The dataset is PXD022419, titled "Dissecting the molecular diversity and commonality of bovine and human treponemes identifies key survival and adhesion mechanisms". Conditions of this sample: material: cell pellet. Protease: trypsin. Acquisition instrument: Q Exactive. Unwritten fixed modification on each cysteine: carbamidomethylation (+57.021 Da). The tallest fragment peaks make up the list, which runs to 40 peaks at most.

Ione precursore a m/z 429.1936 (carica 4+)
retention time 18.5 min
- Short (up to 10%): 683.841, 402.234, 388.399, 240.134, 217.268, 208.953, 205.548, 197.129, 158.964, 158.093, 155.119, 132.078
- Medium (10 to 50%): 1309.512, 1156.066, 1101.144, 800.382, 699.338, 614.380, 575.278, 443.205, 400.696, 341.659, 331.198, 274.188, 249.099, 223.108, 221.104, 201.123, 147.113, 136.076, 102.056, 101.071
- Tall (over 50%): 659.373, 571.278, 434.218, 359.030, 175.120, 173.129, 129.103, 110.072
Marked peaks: 101.071 is immonium Q; 102.056 is immonium E; 110.072 is immonium H; 158.093 is y1-17; 175.120 is y1; 274.188 is y2; 341.659 is y5-17^2; 400.696 is y6^2; 434.218 is y3; 571.278 is y4; 699.338 is y5; 800.382 is y6
Putative peptide: M(ox)QHEDGSITQHCVR
Conf.: 0.90
Lower-ranked matches: none close
Modified residues: oxidation on M1
Elemental formula: C67H108N24O25S2
Cleavages seen: 6 of 13
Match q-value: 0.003
Source protein: Cell division protein DedD (FUT82_00650, A0A0B7GUI1)
Location: 70-83
Observed mass: 1712.745 Da